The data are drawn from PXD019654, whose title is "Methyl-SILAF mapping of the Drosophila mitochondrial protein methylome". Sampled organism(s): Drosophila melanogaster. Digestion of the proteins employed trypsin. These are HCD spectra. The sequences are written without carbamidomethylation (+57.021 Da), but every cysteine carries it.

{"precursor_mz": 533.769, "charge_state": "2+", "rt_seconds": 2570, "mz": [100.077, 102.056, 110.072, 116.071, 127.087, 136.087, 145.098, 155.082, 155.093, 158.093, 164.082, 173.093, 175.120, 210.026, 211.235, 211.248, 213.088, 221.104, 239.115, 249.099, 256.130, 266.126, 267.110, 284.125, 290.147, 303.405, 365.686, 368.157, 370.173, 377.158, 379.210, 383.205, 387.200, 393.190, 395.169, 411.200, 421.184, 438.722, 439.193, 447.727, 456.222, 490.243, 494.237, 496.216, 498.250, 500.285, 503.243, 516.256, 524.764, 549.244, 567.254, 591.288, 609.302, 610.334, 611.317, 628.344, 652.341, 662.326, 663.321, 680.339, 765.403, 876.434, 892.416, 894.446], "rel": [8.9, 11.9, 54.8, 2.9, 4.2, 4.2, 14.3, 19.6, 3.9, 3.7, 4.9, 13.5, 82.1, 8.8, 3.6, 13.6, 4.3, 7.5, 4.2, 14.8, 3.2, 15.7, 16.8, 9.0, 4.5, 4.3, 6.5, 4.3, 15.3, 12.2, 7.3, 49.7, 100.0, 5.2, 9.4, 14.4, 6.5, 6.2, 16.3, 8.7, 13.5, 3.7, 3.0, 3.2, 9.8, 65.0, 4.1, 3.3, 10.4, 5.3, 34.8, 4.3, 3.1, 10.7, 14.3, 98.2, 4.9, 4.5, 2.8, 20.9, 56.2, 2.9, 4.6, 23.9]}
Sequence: ATEHQIPDR (very strong, 99%)
Modified residues: none
Elemental formula: C44H71N15O16
Theoretical neutral mass: 1065.5203 Da
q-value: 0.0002
Source protein: Glutamate dehydrogenase, mitochondrial (Gdh, P54385)
Residues: 37-45
Assigned peaks:
102.056  imm. E
110.072  imm. H
145.098  a2
155.082  b2-H2O
158.093  y1-NH3
173.093  b2
175.120  y1
213.088  internal PD
239.115  internal EH-CO
249.099  internal EH-H2O
266.126  internal HQ
267.110  internal EH
290.147  y2
368.157  internal TEH
370.173  y3-NH3
377.158  internal EHQ-H2O
379.210  internal HQI
383.205  y6++
387.200  y3
395.169  internal EHQ
411.200  a4
421.184  b4-H2O
438.722  y7-H2O++
439.193  b4
447.727  y7++
496.216  internal TEHQ
498.250  y8++
500.285  y4
524.764  p-H2O++
549.244  b5-H2O
567.254  b5
610.334  y5-H2O
611.317  y5-NH3
628.344  y5
652.341  a6
662.326  b6-H2O
680.339  b6
765.403  y6
876.434  y7-H2O
892.416  b8
894.446  y7